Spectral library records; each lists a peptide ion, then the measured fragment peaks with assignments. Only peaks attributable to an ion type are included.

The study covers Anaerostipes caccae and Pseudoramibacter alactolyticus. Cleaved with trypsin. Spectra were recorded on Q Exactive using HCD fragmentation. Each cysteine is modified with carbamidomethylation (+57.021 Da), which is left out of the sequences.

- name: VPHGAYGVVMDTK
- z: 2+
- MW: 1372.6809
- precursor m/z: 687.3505
#1 110.072(60%) = Imm-H
#2 129.102(100%) = y(1)-H2O
#3 130.087(30%) = y(1)-NH3
#4 136.076(28%) = Imm-Y
#5 147.113(41%) = y(1)
#6 169.134(23%) = a(2)
#7 195.088(18%) = internal-HG
#8 197.128(16%) = b(2)
#9 235.119(24%) = internal-PH
#10 248.161(70%) = y(2)
#11 334.188(28%) = b(3)
#12 363.188(12%) = y(3)
#13 494.224(19%) = y(4)
#14 589.291(89%) = y(11)^2
#15 593.298(14%) = y(5)
#16 628.806(22%) = y(12)-H2O^2
#17 678.343(18%) = precursor-H2O^2
#18 781.392(16%) = b(8)
#19 1040.510(53%) = y(10)
$$$$
Chance of being right: 0.99